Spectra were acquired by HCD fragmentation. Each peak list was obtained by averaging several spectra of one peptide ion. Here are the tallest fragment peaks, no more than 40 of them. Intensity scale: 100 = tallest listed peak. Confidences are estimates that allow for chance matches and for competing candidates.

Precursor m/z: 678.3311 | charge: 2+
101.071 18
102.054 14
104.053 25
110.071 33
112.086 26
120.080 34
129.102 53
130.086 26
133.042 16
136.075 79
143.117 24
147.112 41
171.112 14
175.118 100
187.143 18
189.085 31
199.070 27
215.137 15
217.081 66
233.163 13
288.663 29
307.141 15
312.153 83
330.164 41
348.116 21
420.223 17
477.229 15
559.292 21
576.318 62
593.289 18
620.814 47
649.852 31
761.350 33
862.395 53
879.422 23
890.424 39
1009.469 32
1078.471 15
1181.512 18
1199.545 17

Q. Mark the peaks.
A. 175.118 (y1), 576.318 (y5), 879.422 (y8), 620.814 (y11²⁺), 217.081 (b2), 330.164 (b3), 477.229 (b4), 559.292 (y5-NH3), 761.350 (y7-NH3), 862.395 (y8-NH3), 1009.469 (y9-NH3), 199.070 (b2-H2O), 312.153 (b3-H2O), 189.085 (a2), 187.143 (internal TL-CO), 215.137 (internal TL), 112.086 (immonium R-NH3), 120.080 (immonium F)

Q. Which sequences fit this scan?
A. DTLFTSDSGTRR (confidence 99%)